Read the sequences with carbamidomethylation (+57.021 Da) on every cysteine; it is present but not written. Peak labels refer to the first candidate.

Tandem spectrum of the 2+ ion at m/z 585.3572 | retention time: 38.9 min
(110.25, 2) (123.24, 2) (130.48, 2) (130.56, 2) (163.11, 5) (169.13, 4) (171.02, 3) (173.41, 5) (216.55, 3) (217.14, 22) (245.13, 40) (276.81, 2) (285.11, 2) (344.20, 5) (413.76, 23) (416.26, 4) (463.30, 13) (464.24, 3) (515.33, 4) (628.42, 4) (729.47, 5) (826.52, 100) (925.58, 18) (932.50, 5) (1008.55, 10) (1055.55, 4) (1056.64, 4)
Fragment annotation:
826.52 → y8
245.13 → b2
413.76 → y8 2+
217.14 → a2
925.58 → y9
463.30 → y9 2+
344.20 → b3
729.47 → y7
628.42 → y6
515.33 → y5
416.26 → y4
Candidate: IMVPTLVIGAR
Confidence: confident, 99%
Mods: none
Molecular formula: C53H96N14O13S
Calculated mass: 1168.7002 Da
Precursor mass error: -0.3 ppm
Matched intensity: 81%
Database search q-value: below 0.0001
Protein's organism: Ferrimicrobium acidiphilum
Neutral mass: 1168.700 Da

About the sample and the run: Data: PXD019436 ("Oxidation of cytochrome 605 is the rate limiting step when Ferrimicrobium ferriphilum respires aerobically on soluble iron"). The sample derives from Ferrimicrobium acidiphilum DSM 19497. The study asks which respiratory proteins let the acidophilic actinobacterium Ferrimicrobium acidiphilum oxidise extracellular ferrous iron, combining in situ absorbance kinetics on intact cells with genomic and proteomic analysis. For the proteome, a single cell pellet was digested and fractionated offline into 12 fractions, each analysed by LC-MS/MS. Recorded for this sample: strain: DSM 19497; material: cells. The digesting enzyme was trypsin. The instrument in this experiment was Orbitrap Fusion; ions were fragmented by HCD.